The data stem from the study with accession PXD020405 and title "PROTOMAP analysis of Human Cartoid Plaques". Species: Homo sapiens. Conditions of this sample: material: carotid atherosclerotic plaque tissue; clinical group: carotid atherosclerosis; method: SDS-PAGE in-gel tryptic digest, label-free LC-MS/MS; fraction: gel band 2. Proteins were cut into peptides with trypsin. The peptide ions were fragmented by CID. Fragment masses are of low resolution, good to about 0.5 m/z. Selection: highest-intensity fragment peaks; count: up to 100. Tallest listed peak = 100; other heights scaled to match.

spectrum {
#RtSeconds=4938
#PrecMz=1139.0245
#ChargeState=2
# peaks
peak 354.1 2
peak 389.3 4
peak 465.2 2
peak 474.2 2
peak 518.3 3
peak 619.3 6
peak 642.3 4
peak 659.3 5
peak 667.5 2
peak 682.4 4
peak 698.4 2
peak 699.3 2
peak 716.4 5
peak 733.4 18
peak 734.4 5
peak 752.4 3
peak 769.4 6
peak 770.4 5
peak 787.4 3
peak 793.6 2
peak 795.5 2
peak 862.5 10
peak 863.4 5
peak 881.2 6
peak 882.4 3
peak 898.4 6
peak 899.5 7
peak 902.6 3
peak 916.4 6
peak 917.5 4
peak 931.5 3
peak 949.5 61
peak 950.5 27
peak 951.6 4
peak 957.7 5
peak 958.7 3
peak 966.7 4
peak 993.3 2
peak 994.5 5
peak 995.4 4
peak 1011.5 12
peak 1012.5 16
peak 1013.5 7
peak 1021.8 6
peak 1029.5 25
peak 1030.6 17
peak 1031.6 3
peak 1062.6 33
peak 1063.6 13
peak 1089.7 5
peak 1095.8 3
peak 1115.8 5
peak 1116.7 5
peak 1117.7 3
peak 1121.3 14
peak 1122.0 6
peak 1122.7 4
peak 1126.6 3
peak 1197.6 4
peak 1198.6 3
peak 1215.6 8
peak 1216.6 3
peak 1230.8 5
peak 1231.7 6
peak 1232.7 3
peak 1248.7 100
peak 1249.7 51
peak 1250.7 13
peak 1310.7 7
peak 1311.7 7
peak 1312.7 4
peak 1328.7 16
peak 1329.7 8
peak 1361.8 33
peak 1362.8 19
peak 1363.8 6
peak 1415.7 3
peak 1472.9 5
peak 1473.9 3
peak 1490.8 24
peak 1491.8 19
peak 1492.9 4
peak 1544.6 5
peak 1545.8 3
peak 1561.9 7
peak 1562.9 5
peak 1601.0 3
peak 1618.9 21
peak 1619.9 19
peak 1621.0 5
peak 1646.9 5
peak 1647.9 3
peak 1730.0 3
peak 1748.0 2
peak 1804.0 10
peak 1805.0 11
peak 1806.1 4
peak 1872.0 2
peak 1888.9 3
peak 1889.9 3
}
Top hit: GC(cam)QQGQGAEIN(deam)AISENTETLR [probable, 95%]
PTMs: carbamidomethylation on C2 and deamidation on N11; Calculated mass: 2276.0339 Da; Bond coverage: 13 of 20; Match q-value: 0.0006; Precursor neutral mass: 2276.034 Da; Order not shown by the fragments: G1-Q4, G5-Q6, N11-A12, T19-R21
Interpreted peaks: y11 = 1248.7 | y8 = 949.5 | y11 isotope = 1249.7 | y9 = 1062.6 | y12 = 1361.8 | y8 isotope = 950.5 | b10 = 1029.5 | y13 = 1490.8 | y15 = 1618.9 | y13 isotope = 1491.8 | y15 isotope = 1619.9 | y12 isotope = 1362.8 | y6 = 733.4 | b10-NH3 = 1012.5 | b13 = 1328.7 | y9 isotope = 1063.6 | b10-H2O = 1011.5 | y17 isotope = 1805.0 | y17 = 1804.0 | y7 = 862.5 | b12 = 1215.6 | b13 isotope = 1329.7 | b13-NH3 = 1311.7 | b13-H2O = 1310.7 | b9-NH3 = 899.5 | b10-NH3 isotope = 1013.5 | y14 = 1561.9 | y5 = 619.3 | b9-H2O = 898.4 | b9 = 916.4 | y11-NH3 = 1231.7 | b8-H2O = 769.4 | y13-H2O = 1472.9 | y7 isotope = 863.4 | y14 isotope = 1562.9 | b6 = 659.3 | b7 = 716.4 | y6 isotope = 734.4 | b6-NH3 = 642.3 | b12-H2O = 1197.6 | b9 isotope = 917.5 | y3 = 389.3 | b13-NH3 isotope = 1312.7 | y16-NH3 = 1730.0 | b14 = 1415.7 | b12 isotope = 1216.6 | b18 isotope = 1889.9 | b8 = 787.4 | y17^2+ = 902.6 | y4 = 518.3 | b11-H2O = 1126.6 | b18 = 1888.9 | y11-NH3 isotope = 1232.7 | y8-H2O = 931.5 | b7-H2O = 698.4 | b4 = 474.2